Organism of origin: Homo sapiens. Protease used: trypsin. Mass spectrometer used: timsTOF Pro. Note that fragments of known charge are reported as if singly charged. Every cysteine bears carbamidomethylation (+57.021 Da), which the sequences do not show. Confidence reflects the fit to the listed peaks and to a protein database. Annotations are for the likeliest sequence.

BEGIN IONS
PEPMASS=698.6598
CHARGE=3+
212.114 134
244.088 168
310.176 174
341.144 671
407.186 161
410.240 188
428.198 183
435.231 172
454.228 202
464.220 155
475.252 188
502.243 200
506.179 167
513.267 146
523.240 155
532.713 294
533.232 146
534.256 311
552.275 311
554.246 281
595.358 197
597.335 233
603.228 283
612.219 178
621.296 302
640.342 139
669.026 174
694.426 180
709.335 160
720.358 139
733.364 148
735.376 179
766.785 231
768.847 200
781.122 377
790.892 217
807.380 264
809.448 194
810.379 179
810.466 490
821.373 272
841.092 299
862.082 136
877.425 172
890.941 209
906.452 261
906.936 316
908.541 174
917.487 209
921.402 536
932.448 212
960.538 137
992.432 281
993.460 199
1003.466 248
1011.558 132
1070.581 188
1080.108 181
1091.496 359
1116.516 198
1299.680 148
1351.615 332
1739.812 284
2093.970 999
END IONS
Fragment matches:
| m/z | ion |
|---|---|
| 310.176 | y2+ +YK |
| 554.246 | y4+ +ED |
| 921.402 | y7+ +ETH |
| 992.432 | y8+ +A |
| 1091.496 | y9+ +V |
| 877.425 | y15++ |
| 341.144 | b3+ +PDQ |
| 454.228 | b4+ +I |
| 640.342 | b6+ +SV |
| 1003.466 | b9+ +SEF |
| 407.186 | y3-H2O+ |
| 768.847 | y13-NH3++ |
| 932.448 | y16-H2O++ |
| 2093.970 | precursor+ |
Interpretation: PDQISVSEFVAETHEDYK
Confidence: probable, 90%
Mods: none
Molecular formula: C92H136N22O34
Calculated monoisotopic mass: 2092.9589 Da
Mass error: -0.6 ppm
Explained intensity: 30%
Bonds covered: 8 of 17
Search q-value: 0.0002
Precursor neutral mass: 2092.958 Da